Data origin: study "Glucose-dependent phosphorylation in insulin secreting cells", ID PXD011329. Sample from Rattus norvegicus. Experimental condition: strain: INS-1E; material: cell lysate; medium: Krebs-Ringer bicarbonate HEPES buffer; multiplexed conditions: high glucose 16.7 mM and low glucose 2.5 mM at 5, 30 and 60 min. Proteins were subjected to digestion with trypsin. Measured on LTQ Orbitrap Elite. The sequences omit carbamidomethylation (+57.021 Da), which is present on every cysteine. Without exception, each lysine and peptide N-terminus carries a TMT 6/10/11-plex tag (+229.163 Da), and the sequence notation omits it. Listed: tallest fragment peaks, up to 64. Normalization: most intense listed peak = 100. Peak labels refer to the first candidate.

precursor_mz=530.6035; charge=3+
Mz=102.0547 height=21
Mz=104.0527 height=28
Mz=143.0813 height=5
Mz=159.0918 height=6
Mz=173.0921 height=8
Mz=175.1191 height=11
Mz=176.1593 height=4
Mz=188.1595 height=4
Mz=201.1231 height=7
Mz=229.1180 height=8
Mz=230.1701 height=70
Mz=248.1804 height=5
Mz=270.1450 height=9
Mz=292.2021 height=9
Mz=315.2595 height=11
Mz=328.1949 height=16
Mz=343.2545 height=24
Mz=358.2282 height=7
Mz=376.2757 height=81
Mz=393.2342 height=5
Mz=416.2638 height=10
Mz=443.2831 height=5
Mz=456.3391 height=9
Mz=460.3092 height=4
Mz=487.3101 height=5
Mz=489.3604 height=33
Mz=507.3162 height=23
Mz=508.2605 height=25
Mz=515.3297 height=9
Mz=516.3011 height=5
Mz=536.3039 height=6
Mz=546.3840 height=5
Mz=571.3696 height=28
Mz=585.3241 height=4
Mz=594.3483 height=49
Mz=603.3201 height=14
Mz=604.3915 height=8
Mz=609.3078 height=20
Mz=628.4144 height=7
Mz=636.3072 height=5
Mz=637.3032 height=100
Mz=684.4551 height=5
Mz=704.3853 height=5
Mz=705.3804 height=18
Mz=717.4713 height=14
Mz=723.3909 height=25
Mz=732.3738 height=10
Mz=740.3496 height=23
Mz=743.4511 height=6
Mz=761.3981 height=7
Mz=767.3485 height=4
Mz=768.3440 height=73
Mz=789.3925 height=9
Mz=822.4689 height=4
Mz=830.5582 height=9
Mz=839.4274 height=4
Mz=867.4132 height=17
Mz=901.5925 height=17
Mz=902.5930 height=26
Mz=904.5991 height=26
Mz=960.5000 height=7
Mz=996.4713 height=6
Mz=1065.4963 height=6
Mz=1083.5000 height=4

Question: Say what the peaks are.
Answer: 376.2757 = y1; 507.3162 = y2; 594.3483 = y3; 723.3909 = y4; 393.2342 = b1; 508.2605 = b2; 637.3032 = b3; 768.3440 = b4; 867.4132 = b5; 705.3804 = y4-18; 609.3078 = a3; 740.3496 = a4; 201.1231 = int(VE-28); 229.1180 = int(VE); 102.0547 = immonium E; 104.0527 = immonium M; 230.1701 = tag ion

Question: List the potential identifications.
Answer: YDEMVESMK
Conf.: 99%